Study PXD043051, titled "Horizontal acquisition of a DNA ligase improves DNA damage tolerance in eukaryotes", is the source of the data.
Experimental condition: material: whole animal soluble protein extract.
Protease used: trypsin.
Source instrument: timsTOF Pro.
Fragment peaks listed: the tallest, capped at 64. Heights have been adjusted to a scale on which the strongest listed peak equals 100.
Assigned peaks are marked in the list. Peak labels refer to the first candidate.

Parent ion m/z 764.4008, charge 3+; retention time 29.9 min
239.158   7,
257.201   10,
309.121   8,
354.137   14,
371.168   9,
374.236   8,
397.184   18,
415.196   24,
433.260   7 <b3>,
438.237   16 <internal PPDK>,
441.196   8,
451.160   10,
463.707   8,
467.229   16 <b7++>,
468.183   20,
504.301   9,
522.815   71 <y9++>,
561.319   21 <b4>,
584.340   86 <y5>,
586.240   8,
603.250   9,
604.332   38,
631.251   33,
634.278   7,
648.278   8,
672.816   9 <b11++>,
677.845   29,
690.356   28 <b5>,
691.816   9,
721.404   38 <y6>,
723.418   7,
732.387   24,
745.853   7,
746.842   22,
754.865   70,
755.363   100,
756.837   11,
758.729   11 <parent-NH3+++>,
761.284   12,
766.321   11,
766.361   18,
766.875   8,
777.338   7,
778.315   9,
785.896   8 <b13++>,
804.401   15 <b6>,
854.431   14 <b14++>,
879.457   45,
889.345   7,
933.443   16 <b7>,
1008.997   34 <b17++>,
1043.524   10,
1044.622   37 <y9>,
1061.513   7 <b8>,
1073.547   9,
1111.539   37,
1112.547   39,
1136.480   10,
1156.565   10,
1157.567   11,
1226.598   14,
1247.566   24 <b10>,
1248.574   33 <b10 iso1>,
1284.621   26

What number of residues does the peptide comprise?
The peptide is 19 residues long.

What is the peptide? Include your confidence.
#1 RYIQENEQADPLIHPPDKK (99%)
Apparently also in the isolation window: QNQNYFQTEVQK [z=2] - 371.168 b3; 604.332 y5; 648.278 b5; 732.387 y6; 879.457 y7; 1156.565 y9; 1284.621 y10